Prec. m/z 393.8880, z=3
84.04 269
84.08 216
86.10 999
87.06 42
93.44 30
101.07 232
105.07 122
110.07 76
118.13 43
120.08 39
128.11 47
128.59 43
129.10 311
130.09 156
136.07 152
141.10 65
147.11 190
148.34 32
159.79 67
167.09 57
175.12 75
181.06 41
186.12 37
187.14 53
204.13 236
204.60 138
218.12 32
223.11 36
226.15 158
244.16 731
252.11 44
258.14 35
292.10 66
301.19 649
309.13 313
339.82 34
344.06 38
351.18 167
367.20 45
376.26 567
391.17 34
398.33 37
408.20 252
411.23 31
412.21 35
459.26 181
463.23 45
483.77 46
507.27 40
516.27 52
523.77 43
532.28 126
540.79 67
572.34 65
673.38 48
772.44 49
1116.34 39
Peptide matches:
1. VNH[+57.0215]VTLSQPK, 85%
Precursor error: +1.2 ppm; Matched intensity: 61%; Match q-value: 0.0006; Source protein: Beta-2-microglobulin (B2M, P61769); Residues: 102-111; Neutral mass: 1178.642 Da
Fragment ions: {"84.04": "Q-NH3 immonium", "84.08": "K-NH3 immonium", "86.10": "L/I immonium", "87.06": "N immonium", "101.07": "Q immonium", "110.07": "H immonium", "129.10": "y1-H2O", "130.09": "y1-NH3", "147.11": "y1", "186.12": "a2", "204.60": "b3++", "226.15": "y2-H2O", "244.16": "y2", "309.13": "int(NH[+57.0215])", "391.17": "b3-NH3", "408.20": "b3", "459.26": "y4", "483.77": "y8++", "507.27": "b4", "532.28": "y9-NH3++", "540.79": "y9++", "572.34": "y5", "673.38": "y6", "772.44": "y7"}

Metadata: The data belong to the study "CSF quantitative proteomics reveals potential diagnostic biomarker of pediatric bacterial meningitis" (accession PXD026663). Species of origin: Homo sapiens. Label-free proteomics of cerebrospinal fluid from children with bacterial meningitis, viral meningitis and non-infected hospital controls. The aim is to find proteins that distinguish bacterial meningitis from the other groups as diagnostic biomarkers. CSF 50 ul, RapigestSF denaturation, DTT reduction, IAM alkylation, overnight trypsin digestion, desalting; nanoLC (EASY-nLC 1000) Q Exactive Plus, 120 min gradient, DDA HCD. Digest: trypsin. Peaks come from MaxQuant's processed lists, in which most multiply charged fragments are given as 1+.